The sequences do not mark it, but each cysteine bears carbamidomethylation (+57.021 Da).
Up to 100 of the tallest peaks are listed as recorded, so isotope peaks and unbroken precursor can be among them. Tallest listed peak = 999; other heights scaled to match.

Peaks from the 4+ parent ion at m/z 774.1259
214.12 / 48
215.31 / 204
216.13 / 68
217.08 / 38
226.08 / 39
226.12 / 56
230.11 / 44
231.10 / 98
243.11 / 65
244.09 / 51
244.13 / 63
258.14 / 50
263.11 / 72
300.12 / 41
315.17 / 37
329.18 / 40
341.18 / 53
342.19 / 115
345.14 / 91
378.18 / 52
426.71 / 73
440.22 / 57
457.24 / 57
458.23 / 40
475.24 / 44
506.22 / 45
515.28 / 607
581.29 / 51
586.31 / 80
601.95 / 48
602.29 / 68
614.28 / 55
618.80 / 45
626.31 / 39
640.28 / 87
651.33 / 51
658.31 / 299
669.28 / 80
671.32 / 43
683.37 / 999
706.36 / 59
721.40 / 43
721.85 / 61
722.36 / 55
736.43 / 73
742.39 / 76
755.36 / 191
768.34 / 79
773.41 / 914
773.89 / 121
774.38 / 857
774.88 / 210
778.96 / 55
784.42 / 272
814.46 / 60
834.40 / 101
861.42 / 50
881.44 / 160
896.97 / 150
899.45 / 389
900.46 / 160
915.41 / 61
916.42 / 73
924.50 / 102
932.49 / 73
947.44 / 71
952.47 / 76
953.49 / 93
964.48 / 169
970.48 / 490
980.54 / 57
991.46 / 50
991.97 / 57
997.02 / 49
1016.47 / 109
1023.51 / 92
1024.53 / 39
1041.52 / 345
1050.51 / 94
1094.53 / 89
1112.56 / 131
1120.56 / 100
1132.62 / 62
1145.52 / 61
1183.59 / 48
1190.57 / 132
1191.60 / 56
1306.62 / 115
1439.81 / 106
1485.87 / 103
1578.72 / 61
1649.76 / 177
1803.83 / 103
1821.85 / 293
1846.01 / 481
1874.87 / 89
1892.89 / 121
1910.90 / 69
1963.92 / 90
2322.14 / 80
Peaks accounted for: 515.28 = y5; 258.14 = y5 2+; 586.31 = y6 +A; 683.37 = y7 +P; 342.19 = y7 2+; 784.42 = y8 +T; 899.45 = y9 +D; 970.48 = y10 +A; 1041.52 = y11 +A; 1112.56 = y12 +A; 1183.59 = y13 +A; 231.10 = b2 +TE; 658.31 = b6; 755.36 = b7 +P; 378.18 = b7 2+; 426.71 = b8 2+ +P; 475.24 = b9 2+ +P; 1050.51 = b10 +T; 834.40 = b17 2+; 1910.90 = b20 +ATA; 991.46 = b21 2+ +A; 329.18 = y3-H2O; 881.44 = y9-H2O; 952.47 = y10-H2O; 1023.51 = y11-H2O; 2322.14 = y26-NH3; 300.12 = b3-H2O; 640.28 = b6-H2O; 1190.57 = b12-H2O; 1578.72 = b16-H2O; 1649.76 = b17-H2O; 1821.85 = b19-H2O; 1892.89 = b20-H2O; 947.44 = b20-NH3 2+; 1963.92 = b21-H2O; 214.12 = internal AAA; 216.13 = internal SK; 217.08 = internal ES; 226.12 = internal AAT-H2O; 244.13 = internal AAT; 315.17 = internal AAAT; 341.18 = internal KPD
Likeliest peptide: TESKPDPPPTSASTEAAATAAAAADTPAPAAEK - 0.99
PTMs: none; Chemical formula: C130H209N35O52; Bond coverage: 16 of 32; Species: Danio rerio; Measured neutral mass: 3092.474 Da

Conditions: The sample was sourced from Danio rerio. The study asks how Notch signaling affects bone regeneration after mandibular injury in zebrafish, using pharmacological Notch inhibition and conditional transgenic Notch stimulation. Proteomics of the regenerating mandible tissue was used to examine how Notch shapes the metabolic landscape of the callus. Sample conditions: material: regenerating mandible tissue. Protein cleavage by trypsin. Run on Q Exactive HF. Where isotope peaks gave a fragment's charge, it was converted to its singly charged m/z.